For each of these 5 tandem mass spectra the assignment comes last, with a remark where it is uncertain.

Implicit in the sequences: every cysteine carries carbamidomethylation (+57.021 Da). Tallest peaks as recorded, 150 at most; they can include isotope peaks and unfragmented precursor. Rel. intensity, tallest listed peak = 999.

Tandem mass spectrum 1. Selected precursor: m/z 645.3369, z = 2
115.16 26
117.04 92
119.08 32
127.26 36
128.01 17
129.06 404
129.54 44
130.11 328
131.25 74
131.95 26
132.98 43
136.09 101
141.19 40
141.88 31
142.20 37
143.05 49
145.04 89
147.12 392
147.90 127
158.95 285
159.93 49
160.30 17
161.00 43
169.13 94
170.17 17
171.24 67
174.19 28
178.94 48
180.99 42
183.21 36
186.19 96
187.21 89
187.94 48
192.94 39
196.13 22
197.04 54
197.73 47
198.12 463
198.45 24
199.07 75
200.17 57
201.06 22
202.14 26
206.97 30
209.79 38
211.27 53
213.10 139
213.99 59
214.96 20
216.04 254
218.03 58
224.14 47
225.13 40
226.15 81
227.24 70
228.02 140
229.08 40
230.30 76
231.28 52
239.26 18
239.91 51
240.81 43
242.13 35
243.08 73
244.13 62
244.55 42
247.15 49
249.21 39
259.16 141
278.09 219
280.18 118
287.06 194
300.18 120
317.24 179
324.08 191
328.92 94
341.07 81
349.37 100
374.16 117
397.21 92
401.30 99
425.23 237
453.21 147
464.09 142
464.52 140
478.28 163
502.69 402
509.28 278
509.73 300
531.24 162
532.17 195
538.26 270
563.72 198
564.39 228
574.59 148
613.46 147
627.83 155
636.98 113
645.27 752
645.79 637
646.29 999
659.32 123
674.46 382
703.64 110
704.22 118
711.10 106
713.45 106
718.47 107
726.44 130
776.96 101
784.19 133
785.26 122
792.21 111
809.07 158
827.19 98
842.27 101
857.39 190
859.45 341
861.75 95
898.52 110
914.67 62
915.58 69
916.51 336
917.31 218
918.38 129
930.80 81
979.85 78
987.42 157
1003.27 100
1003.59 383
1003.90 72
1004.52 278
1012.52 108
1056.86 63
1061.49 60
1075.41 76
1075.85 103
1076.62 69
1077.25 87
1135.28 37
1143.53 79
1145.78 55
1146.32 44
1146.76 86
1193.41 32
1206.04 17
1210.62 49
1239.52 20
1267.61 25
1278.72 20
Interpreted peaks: 147.12 is y1 | 278.09 is y2 | 464.09 is y3 | 674.46 is y5 | 859.45 is y7 | 916.51 is y8 | 1003.59 is y9 | 538.26 is y10^2 | 145.04 is b2 | 216.04 is b3 | 287.06 is b4 | 374.16 is b5 | 1012.52 is b11 | 1143.53 is b12 | 129.06 is y1-18 | 198.12 is b3-18 | 117.04 is a2 | 259.16 is a4 | 158.95 is W immonium | 917.31 is y8 iso1
Candidates, best first:
- GSAASGGKPIWMK	very high
Monoisotopic mass: 1288.6598 Da
Explained intensity: 26%
Order not fixed by the main ion series: G1-S2, G7-K8, P9-I10

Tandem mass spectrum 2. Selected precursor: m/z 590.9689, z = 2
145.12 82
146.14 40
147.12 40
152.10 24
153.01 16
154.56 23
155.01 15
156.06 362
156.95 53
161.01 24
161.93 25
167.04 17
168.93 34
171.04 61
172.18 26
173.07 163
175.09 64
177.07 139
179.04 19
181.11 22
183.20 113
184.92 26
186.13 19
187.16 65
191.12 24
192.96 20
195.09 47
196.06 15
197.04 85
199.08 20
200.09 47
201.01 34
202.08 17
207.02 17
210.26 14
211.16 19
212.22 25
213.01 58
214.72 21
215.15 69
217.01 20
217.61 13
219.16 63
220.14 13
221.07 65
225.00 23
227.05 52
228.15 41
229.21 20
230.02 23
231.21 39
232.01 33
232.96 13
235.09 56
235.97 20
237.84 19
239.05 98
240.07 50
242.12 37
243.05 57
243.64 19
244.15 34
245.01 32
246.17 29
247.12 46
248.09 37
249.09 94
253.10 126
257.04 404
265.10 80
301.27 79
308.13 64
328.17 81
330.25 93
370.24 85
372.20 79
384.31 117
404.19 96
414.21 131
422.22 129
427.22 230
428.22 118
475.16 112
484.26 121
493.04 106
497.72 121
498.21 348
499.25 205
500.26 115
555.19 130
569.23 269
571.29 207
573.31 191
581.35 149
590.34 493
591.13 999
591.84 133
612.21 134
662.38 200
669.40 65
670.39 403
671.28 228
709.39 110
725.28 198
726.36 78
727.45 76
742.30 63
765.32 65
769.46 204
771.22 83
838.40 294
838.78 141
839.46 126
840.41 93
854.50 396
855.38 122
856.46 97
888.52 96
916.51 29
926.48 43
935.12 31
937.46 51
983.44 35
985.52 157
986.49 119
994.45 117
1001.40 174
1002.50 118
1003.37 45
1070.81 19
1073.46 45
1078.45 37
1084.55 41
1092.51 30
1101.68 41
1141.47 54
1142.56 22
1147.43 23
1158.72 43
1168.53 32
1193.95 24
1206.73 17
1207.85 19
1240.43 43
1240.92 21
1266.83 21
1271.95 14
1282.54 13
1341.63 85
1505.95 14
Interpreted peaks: none
Candidates, best first: no peptide assigned

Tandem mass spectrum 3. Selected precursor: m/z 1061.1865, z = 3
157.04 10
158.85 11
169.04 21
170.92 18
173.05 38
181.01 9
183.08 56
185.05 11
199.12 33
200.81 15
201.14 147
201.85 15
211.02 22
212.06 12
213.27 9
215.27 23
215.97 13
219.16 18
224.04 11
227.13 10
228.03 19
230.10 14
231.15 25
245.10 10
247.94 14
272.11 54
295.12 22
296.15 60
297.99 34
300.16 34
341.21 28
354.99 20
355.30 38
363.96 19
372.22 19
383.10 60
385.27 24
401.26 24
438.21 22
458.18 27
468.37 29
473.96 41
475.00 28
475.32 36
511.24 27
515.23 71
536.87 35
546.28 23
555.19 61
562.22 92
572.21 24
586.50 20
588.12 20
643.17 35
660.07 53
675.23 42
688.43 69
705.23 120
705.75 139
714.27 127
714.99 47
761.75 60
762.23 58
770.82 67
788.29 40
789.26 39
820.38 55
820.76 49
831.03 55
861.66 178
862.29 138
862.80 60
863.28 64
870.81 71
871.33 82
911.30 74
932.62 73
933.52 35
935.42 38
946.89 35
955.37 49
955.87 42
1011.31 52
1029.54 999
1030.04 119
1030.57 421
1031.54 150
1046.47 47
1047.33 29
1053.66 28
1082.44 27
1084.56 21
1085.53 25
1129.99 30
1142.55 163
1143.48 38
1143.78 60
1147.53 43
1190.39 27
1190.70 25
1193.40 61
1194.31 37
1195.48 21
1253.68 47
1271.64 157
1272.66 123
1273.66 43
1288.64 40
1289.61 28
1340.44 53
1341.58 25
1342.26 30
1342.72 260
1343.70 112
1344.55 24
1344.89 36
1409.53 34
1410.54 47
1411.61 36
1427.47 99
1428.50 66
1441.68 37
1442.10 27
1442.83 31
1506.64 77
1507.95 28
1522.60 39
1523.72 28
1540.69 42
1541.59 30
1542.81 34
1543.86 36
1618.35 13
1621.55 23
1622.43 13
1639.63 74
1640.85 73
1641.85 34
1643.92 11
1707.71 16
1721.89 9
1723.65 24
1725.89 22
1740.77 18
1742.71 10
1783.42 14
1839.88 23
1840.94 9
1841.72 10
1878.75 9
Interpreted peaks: 475.32 is y5 | 562.22 is y6 | 675.23 is y7 | 932.62 is y10 | 1029.54 is y11 | 1142.55 is y12 | 1271.64 is y13 | 1342.72 is y14 | 1441.68 is y15 | 1542.81 is y16 | 660.07 is b6 | 788.29 is b7 | 1046.47 is b9 | 1193.40 is b10 | 1340.44 is b11 | 1427.47 is b12 | 1540.69 is b13 | 1639.63 is b14 | 1740.77 is b15 | 871.33 is b15^2 | 1839.88 is b16 | 955.87 is b17^2 | 231.15 is y2-17 | 401.26 is y4-17 | 643.17 is b6-17 | 1409.53 is b12-18 | 705.23 is b12-18^2 | 1522.60 is b13-18 | 714.27 is b12^2 or y8-18 | 861.66 is y9 or b15-18^2 | 933.52 is y10 iso1 | 1047.33 is b9 iso1 | 1143.48 is y12 iso1 | 1194.31 is b10 iso1 | 1272.66 is y13 iso1 | 1341.58 is b11 iso1 | 1343.70 is y14 iso1 | 1428.50 is b12 iso1 | 1523.72 is b13-18 iso1 | 1541.59 is b13 iso1 | 1543.86 is y16 iso1 | 1840.94 is b16 iso1
Candidates, best first:
- NDDEDAKEEFFSLVTVAEIPAEGLSGLGTK	very high
Monoisotopic mass: 3180.5350 Da
Explained intensity: 46%
Order not fixed by the main ion series: N1-A6, A21-G23, G26-K30

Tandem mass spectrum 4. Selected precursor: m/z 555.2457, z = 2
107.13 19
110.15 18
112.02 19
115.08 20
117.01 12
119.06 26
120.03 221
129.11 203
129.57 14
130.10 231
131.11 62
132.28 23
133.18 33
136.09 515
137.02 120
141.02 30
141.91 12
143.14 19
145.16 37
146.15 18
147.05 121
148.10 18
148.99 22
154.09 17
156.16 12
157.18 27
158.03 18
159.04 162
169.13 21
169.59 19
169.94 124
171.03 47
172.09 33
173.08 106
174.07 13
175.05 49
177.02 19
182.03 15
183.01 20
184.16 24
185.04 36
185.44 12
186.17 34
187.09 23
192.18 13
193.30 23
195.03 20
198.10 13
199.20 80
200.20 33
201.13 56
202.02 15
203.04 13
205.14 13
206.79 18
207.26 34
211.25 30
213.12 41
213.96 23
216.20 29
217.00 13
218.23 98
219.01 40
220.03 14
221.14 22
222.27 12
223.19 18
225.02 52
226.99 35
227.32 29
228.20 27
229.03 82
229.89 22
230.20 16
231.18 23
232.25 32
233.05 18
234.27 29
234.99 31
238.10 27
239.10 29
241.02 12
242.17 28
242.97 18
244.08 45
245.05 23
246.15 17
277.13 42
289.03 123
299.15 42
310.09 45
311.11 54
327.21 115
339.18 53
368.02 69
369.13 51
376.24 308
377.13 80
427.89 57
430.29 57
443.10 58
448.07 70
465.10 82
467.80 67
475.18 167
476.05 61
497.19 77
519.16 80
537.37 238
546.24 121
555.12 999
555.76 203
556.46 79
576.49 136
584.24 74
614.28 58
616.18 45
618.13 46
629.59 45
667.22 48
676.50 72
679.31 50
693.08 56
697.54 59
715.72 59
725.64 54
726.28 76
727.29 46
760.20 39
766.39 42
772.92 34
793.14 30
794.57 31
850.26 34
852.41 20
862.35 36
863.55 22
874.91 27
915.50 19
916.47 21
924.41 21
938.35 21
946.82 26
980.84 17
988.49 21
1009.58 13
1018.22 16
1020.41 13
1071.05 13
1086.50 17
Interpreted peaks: none
Candidates, best first: unassigned

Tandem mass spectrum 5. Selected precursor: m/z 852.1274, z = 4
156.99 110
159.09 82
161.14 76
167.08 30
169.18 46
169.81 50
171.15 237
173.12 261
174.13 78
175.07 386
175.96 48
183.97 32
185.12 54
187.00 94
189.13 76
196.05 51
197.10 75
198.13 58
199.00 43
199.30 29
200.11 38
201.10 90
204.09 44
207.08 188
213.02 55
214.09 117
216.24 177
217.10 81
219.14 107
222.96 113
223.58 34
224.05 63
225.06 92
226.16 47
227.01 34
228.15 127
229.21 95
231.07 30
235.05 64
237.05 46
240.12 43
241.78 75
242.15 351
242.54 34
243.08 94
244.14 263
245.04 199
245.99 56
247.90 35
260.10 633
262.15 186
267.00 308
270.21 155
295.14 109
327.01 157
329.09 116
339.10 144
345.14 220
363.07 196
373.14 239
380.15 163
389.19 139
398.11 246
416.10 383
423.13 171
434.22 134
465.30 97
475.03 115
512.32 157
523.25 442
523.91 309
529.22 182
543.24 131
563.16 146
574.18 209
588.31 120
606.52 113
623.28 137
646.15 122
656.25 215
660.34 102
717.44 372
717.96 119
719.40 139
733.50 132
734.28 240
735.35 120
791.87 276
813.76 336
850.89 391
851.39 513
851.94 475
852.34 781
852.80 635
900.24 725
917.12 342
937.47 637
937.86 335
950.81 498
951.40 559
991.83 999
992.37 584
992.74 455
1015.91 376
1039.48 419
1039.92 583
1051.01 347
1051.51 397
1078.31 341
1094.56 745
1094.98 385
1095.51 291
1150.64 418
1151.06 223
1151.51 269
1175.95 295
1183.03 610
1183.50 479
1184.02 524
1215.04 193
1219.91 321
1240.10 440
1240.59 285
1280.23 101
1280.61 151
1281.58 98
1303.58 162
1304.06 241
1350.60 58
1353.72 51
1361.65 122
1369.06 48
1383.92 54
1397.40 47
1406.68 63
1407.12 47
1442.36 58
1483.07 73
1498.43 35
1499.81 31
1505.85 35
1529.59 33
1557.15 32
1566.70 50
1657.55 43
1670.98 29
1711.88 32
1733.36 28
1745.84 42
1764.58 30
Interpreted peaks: none
Candidates, best first: no reliable match

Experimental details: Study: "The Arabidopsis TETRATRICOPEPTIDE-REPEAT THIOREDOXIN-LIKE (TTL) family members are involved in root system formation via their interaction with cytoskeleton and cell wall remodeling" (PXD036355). The analysed material came from Arabidopsis thaliana. The study examines how TTL3 and related TTL family members in Arabidopsis control lateral root formation, brassinosteroid response and cell wall properties. For proteomics, TTL3-GFP complexes were immunoprecipitated from seedlings and compared with free GFP controls to identify interacting proteins. Peptides were produced with trypsin as the protease. Instrument = Orbitrap Fusion. Fragment m/z values are accurate only to about 0.5.